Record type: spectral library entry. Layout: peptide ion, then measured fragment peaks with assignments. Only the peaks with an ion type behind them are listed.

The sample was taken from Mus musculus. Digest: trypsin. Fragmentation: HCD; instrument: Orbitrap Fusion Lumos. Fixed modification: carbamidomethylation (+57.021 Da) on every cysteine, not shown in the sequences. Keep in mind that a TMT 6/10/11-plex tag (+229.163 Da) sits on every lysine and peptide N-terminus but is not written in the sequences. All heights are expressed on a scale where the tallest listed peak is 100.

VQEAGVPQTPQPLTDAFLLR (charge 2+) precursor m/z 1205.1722
120.0808	4	immonium F
175.1189	15	y1
183.1490	2	PL-CO internal
198.1239	2	PQ-CO internal
211.1443	2	PL internal
219.1134	3	AF internal
226.1186	13	PQ internal
230.1702	38	intact tag
271.1766	3	y2-NH3
288.2033	3	y2
294.1816	2	PLT-H2O internal
301.2439	20	a1
309.1559	3	PQT-H2O internal
312.1916	3	PLT internal
327.1666	9	PQT internal
329.2388	32	b1
332.1973	3	AFL internal
384.2602	2	y3-NH3
401.2867	3	y3
427.2189	6	PLTD internal
429.3030	4	a2
457.2976	23	b2
498.2563	2	PLTDA internal
537.3046	2	PQPLT internal
548.3548	3	y4
552.2783	4	PQTPQ internal
558.3453	11	a3
586.3402	37	b3
602.3671	2	y5-NH3
619.3929	66	y5
629.3828	7	a4
645.3253	4	PLTDAF internal
652.3311	2	PQPLTD internal
657.3772	32	b4
686.4022	4	a5
697.3715	3	b5-NH3
714.3987	100	b5
734.4189	3	y6
785.4722	41	a6
813.4670	61	b6
835.4698	3	y7
1010.5825	2	a8
1038.5760	7	b8
1045.6042	17	y9
1111.6302	2	a9
1139.6262	5	b9
1140.6287	6	b9 13C
1173.6576	2	y10
1196.6677	2	precursor-NH3++
1253.6959	2	y11-NH3
1254.6959	2	y11-NH3 13C
1270.7145	24	y11
1271.7189	30	y11 13C
1364.7372	3	b11
1365.7382	3	b11 13C
1371.7576	5	y12
1372.7675	6	y12 13C
1482.8033	2	y13-NH3
1499.8221	2	y13
1500.8252	3	y13 13C
1579.8571	6	y14-NH3
1596.8737	40	y14
1752.9656	5	y16
1824.0009	3	y17
1936.0322	3	y18-NH3
Chance of being right: 99%

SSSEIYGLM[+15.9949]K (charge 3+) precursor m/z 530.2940
136.0755	36	immonium Y
143.1177	6	GL-CO internal
171.1126	2	GL internal
221.0920	2	YG internal
230.1600	7	y2-CH4SO++
230.1700	12	intact tag
262.1591	4	y2++
286.7022	3	y3-CH4SO++
317.2022	3	b1
318.7013	2	y3++
334.1761	1	IYG internal
376.2758	26	y1
404.2345	3	b2
459.3131	33	y2-CH4SO
463.2714	2	a3
473.2558	3	b3-H2O
491.2665	8	b3
523.3115	26	y2
572.3971	7	y3-CH4SO
592.3141	22	a4
602.2986	5	b4-H2O
620.3089	100	b4
629.4185	28	y4-CH4SO
636.3953	4	y3
693.4169	13	y4
705.3981	13	a5
715.3832	2	b5-H2O
733.3930	49	b5
792.4818	9	y5-CH4SO
856.4800	3	y5
868.4615	3	a6
896.4561	9	b6
953.4774	20	b7
Chance of being right: 99%

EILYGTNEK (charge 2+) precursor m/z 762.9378
136.0755	9	immonium Y
230.1699	100	intact tag
331.2176	28	a1
359.2128	82	b1
376.2755	74	y1
444.3015	21	a2
472.2965	67	b2
505.3176	10	y2
557.3843	10	a3
585.3807	45	b3
619.3608	16	y3
720.4102	12	y4
748.4459	35	b4
777.4307	36	y5
805.4677	12	b5
906.5113	6	b6
907.5185	7	b6 13C
940.4924	27	y6
1053.5747	12	y7
1166.6625	5	y8
Chance of being right: 99%

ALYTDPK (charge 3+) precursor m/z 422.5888
136.0757	53	immonium Y
199.0714	1	TD-H2O internal
217.0819	3	TD internal
230.1702	44	intact tag
237.1678	27	y2++
273.2126	19	a1
301.2075	68	b1
359.2495	2	y1-NH3
376.2759	88	y1
386.2965	23	a2
414.2915	100	b2
473.3286	91	y2
549.3600	13	a3
577.3547	30	b3
588.3561	3	y3
650.4078	2	a4
660.3917	16	b4-H2O
678.4026	4	b4
793.4291	6	b5
Chance of being right: 99%

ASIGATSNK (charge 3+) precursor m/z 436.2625
155.0816	1	AT-H2O internal
161.0922	3	TS-CO internal
171.0765	6	TS-H2O internal
173.0921	2	AT internal
189.0871	1	TS internal
212.1032	2	GAT-H2O internal
230.1137	1	GAT internal
230.1703	44	intact tag
273.2127	6	a1
301.2077	16	b1
360.2449	9	a2
370.2291	5	b2-H2O
376.2762	36	y1
388.2398	52	b2
473.2925	13	y2-NH3
473.3291	19	a3
483.3135	3	b3-H2O
490.3191	37	y2
501.3239	24	b3
530.3508	3	a4
540.3350	2	b4-H2O
558.3453	100	b4
560.3245	4	y3-NH3
577.3511	33	y3
601.3875	19	a5
629.3823	31	b5
678.3981	6	y4
702.4349	2	a6
712.4195	6	b6-H2O
730.4300	3	b6
788.4460	2	y6-H2O
Chance of being right: 99%